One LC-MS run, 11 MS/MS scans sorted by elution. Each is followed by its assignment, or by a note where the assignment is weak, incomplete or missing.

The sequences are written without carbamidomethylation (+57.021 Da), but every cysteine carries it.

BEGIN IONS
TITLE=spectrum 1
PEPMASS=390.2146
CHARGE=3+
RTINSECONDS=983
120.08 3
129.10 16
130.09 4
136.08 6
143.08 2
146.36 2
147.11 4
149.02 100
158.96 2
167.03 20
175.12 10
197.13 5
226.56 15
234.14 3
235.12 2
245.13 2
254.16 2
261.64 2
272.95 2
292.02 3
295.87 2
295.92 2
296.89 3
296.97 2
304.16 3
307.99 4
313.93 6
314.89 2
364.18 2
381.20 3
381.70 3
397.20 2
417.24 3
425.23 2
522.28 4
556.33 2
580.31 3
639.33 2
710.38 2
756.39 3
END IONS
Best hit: unidentified

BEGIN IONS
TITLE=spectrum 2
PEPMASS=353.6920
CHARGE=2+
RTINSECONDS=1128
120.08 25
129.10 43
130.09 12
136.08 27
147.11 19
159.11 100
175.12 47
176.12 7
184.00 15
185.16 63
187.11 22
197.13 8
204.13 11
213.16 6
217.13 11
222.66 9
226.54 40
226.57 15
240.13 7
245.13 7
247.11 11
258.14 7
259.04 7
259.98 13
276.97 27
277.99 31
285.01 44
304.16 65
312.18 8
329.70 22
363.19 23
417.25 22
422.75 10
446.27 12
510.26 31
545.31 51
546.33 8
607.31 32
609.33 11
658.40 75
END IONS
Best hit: no reliable match

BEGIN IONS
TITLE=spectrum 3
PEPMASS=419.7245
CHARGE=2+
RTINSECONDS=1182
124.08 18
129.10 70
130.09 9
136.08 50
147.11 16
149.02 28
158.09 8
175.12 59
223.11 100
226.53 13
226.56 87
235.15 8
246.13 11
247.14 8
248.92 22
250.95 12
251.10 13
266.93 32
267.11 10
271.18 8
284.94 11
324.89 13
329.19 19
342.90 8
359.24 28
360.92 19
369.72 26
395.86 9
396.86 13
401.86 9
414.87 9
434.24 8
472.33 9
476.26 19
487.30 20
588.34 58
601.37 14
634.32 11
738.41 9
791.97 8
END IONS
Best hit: SYTQALR (confidence 70%) / something else (confidence 30%)
Peak identities: 136.08 Imm-Y, 158.09 y1-NH3, 175.12 y1, 223.11 a2, 251.10 b2, 271.18 y2-NH3, 359.24 y3, 487.30 y4, 588.34 y5

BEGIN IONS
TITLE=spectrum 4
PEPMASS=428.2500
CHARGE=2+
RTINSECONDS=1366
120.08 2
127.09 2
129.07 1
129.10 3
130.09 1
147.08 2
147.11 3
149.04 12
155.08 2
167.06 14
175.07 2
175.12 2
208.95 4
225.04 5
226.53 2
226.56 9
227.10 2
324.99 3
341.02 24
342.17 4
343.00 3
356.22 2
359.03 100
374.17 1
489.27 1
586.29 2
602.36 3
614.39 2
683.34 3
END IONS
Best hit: SGPSAPVLK (confidence 75%) / something else (confidence 25%)
Peak identities: 129.10 y1-H2O, 130.09 y1-NH3, 147.11 y1, 356.22 y7++, 614.39 y6

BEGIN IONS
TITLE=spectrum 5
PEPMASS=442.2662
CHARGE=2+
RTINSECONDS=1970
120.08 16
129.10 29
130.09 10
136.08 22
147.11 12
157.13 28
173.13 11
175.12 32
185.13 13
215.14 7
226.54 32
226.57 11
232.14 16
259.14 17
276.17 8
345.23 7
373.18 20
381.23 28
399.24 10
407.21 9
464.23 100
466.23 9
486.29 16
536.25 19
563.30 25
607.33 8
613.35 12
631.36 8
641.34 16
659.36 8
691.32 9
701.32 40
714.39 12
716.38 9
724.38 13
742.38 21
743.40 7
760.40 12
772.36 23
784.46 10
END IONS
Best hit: VGLQPLEK (confidence 65%) / something else (confidence 35%)
Peak identities: 129.10 a2, 130.09 y1-NH3, 147.11 y1, 486.29 y4, 784.46 y7
Further peaks fit a co-eluting peptide: ELRPYTVGMTR, 3+, precursor 441.57. Ions: 175.12 y1, 276.17 y2, 399.24 b3, 407.21 y3, 464.23 y4, 563.30 y5, 760.40 b6

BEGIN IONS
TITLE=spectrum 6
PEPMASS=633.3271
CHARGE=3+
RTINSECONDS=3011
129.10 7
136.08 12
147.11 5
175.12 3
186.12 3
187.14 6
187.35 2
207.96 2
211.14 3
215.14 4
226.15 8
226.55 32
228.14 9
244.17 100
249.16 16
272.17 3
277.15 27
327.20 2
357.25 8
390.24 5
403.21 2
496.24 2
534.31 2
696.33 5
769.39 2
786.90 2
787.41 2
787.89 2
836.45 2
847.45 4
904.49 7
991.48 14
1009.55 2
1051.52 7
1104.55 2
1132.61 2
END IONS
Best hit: none found

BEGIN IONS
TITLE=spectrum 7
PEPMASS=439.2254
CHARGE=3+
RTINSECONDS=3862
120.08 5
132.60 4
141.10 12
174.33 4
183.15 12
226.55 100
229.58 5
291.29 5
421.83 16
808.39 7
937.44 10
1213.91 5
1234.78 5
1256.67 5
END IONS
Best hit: APPLEMFHFAR (confidence 60%) / something else (confidence 40%)
Peak identities: 120.08 Imm-F, 141.10 a2, 808.39 y6, 937.44 y7

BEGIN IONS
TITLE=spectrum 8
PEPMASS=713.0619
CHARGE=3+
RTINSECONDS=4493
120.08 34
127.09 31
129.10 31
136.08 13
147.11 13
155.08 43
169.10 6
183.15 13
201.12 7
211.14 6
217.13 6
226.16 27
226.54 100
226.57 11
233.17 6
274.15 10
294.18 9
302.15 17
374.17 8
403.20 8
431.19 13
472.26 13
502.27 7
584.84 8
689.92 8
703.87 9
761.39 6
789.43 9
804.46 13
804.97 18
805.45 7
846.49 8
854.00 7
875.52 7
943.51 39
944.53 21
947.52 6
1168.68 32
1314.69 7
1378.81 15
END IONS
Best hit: unassigned

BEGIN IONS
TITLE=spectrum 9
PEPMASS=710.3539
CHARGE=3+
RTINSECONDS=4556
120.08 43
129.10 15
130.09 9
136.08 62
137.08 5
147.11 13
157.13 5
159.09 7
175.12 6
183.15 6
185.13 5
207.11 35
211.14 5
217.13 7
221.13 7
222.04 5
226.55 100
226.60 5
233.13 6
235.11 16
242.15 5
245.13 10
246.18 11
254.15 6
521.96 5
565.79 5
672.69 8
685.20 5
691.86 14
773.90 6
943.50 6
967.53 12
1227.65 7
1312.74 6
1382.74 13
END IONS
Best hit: AYFTTYPGVWHQGDFIVK (confidence 90%)
Elemental formula: C104H141N23O26 | Precursor error: -0.9 ppm | Explained intensity: 53% | Backbone bonds with an ion: 5 of 17 | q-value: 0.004
Peak identities: 120.08 Imm-F, 129.10 y1-H2O, 130.09 y1-NH3, 136.08 Imm-Y, 137.08 Imm-Y iso1, 147.11 y1, 159.09 Imm-W, 207.11 a2, 235.11 b2, 246.18 y2, 254.15 int. PGV, 691.86 y12++, 943.50 y8, 1382.74 y12

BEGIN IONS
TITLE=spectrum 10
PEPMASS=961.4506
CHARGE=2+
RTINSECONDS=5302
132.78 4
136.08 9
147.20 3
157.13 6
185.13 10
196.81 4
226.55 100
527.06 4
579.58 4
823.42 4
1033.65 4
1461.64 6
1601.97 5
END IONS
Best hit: AILYSDDSAYWLDAYR (confidence 60%) / something else (confidence 40%)
Peak identities: 136.08 Imm-Y, 157.13 a2, 185.13 b2, 823.42 y6, 1461.64 y12

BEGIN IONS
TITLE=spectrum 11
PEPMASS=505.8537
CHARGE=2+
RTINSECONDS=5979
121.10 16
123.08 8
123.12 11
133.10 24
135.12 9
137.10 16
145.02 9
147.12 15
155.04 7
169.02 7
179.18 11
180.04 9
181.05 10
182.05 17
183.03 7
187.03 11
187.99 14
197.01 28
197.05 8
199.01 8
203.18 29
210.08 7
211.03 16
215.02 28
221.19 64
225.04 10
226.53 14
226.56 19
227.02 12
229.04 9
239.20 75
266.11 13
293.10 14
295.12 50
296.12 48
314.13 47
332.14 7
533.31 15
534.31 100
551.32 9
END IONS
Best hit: no confident match

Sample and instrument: Organism(s): Fomitopsis pinicola. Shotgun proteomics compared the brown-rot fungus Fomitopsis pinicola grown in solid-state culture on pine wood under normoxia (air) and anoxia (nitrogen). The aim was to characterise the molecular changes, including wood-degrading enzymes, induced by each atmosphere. Enzyme used for proteolysis: trypsin. The spectra were recorded on Orbitrap Exploris 480.